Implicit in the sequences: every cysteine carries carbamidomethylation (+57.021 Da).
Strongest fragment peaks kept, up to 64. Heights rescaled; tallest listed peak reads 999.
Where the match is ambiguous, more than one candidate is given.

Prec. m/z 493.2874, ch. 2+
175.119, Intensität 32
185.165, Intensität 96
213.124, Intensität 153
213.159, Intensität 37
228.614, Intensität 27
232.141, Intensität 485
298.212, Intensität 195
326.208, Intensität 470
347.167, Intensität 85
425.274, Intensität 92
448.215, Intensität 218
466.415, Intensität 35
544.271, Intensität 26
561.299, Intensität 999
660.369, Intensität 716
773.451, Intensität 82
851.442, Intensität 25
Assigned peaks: 175.119 (y(1)+ +R), 232.141 (y(2)+ +G), 347.167 (y(3)+ +D), 448.215 (y(4)+ +T), 561.299 (y(5)+ +I), 660.369 (y(6)+ +V), 773.451 (y(7)+ +L), 213.124 (b(2)+ +[Formyl]-IA), 326.208 (b(3)+ +L), 425.274 (b(4)+ +V), 544.271 (y(5)-NH3+), 298.212 (a(3)+), 185.165 (internal-LV-CO), 213.159 (internal-LV)
Proposed sequence: [Formyl]-IALVITDGR
Confidence: strong, 90%
Modifications: formylation on the N-terminus; Elemental formula: C43H76N12O14; Precursor error: -0.2 ppm; Explained intensity: 98%; Cleavages seen: 7 of 8; Organism: Homo sapiens; Precursor neutral mass: 984.560 Da

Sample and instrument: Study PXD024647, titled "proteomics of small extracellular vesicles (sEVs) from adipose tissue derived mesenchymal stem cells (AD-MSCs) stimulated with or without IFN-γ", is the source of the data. Material from Homo sapiens was analysed. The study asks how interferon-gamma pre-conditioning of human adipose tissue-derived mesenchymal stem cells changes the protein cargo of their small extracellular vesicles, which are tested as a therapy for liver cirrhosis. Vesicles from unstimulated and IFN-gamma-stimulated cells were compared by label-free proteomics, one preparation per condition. Conditions of this sample: strain: adipose tissue-derived mesenchymal stem cells (passage 4); material: small extracellular vesicles from culture supernatant; treatment: interferon gamma pre-conditioning; medium: serum-free advanced DMEM with GlutaMAX; time: 48 h conditioning; extract: ultracentrifugation-enriched small extracellular vesicles, tryptic digest. Enzyme used for proteolysis: trypsin. The data come from Q Exactive HF.